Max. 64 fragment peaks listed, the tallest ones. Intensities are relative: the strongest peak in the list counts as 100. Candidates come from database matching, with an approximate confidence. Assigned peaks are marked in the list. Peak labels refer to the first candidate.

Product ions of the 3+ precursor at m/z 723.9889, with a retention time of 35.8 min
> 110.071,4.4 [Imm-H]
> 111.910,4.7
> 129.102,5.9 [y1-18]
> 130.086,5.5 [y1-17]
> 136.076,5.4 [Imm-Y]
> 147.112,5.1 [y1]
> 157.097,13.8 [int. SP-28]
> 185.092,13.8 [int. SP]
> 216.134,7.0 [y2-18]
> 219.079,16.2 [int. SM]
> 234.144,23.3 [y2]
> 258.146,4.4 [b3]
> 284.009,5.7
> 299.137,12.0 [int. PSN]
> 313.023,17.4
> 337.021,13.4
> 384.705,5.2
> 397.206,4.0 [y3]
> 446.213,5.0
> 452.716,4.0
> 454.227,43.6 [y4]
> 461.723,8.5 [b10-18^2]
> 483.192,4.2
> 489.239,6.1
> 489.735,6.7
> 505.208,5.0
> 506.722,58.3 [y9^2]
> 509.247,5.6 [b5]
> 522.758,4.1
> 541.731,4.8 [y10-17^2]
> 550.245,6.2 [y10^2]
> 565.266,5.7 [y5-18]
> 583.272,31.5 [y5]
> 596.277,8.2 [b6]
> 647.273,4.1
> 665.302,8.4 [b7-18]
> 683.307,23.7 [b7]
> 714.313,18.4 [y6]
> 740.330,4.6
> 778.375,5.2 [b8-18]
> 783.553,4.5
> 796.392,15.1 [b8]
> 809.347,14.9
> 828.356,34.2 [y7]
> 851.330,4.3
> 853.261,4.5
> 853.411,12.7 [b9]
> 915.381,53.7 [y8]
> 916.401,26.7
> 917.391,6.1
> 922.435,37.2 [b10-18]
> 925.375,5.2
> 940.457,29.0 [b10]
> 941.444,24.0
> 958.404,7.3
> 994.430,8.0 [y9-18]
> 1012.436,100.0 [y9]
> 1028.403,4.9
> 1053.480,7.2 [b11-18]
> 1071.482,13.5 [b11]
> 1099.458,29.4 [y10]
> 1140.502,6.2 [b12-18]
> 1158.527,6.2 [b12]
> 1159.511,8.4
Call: IGSNHSSLGSMSPSNMEGYSK (confident, 99%)
Molecular formula: C88H140N26O34S2
Precursor error: -0.8 ppm
Explained intensity: 78%
Organism: Homo sapiens
Residues the ladder does not order: I1-S3, N4-H5

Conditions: Sample: Homo sapiens. Fragmentation was carried out by HCD.